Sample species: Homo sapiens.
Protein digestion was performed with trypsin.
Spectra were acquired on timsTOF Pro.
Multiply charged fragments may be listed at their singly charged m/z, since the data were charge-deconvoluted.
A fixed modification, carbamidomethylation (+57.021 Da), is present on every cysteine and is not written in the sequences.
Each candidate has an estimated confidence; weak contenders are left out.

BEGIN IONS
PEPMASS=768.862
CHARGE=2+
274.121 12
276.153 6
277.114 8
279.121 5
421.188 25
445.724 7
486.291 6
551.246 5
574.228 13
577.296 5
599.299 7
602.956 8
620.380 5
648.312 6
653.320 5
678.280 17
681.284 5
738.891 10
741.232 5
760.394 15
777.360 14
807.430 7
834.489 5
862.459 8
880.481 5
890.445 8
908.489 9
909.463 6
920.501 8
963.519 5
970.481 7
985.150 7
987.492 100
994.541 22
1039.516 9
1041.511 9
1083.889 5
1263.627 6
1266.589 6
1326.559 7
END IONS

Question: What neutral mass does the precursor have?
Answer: The value is 1535.709 Da, the product of (m/z − 1.00728) and 2.

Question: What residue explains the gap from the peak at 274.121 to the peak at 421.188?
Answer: Spacing 147.067 -> phenylalanine (F), residue mass 147.068.

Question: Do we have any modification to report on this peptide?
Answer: No, nothing to report.

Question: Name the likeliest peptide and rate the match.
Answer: {"SWFEPLVEDMQR": "very strong"}

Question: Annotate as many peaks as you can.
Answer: y5 678.280 | y6 +V 777.360 | y7 +L 890.445 | y7^2 445.724 | y8 +P 987.492 | y10 +FE 1263.627 | b2 +SW 274.121 | b3 +F 421.188 | b8-H2O 970.481

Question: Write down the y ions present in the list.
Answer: y5, y6, y7, y8 and y10.

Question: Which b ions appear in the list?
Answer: b2 and b3.